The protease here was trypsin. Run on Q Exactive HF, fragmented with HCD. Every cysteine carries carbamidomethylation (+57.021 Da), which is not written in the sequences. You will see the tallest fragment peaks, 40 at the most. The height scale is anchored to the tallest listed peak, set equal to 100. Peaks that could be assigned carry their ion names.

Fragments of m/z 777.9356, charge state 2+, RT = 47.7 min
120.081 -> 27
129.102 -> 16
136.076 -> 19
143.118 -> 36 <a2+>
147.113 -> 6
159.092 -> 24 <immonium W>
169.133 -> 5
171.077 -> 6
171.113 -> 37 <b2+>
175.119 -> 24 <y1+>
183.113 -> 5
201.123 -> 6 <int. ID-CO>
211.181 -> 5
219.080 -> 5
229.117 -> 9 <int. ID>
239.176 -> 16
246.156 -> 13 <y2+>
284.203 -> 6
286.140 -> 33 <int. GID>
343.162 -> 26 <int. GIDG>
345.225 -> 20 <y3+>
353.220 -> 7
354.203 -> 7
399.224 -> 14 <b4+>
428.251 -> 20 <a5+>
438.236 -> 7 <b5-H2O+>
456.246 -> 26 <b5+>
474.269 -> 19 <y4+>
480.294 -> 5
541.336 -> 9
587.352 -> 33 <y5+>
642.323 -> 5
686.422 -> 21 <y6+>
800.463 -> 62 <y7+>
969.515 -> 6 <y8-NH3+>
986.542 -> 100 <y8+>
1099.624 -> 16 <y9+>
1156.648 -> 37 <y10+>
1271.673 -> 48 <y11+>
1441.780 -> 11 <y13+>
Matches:
1. IGIDGLWNVLEVAR (confidence 99%)
Modified residues: none
Precursor mass error: +0.0 ppm
Matched intensity: 81%
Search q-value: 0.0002
Order not fixed by the main ion series: none